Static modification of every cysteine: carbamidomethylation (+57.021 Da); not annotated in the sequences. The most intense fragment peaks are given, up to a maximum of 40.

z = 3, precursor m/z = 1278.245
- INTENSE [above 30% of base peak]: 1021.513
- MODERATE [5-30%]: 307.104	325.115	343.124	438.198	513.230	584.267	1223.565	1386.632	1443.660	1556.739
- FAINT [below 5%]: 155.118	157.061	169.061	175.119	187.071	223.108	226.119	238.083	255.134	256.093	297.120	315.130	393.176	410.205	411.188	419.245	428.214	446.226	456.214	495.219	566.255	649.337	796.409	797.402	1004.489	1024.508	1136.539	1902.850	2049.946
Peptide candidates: {"EGSSIGAIDSNLDWSHNFTNMLGYSDPQFTELMR": 0.90}
PTMs: none
Elemental formula: C166H246N44O57S2
Precursor neutral mass: 3831.713 Da
Stretches of unproven order: E1-G2, S3-N17, T19-M21, P27-Q28, T30-E31, L32-M33
Annotated peaks: 1021.513 = y8 | 1443.660 = y12 | 1223.565 = y10 | 343.124 = b4-H2O | 1386.632 = y11 | 584.267 = b7-H2O | 1556.739 = y13 | 513.230 = b6-H2O | 169.061 = b2-H2O | 649.337 = y5 | 796.409 = y6 | 419.245 = y3 | 1004.489 = y8-NH3 | 256.093 = b3-H2O | 1136.539 = y9 | 456.214 = b5-H2O | 187.071 = b2 | 1902.850 = y16 | 2049.946 = y17 | 175.119 = y1 | 226.119 = int. PQ

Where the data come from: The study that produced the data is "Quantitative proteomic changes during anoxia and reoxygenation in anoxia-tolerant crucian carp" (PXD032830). The study asks how the proteome of the anoxia-tolerant crucian carp responds to anoxia and reoxygenation. Brain, heart and liver from fish kept in normoxia, five days of anoxia, or five days of anoxia plus one day of reoxygenation (six fish per group) were analysed by label-free proteomics. Peptides were produced with trypsin as the protease. Spectra from Q Exactive.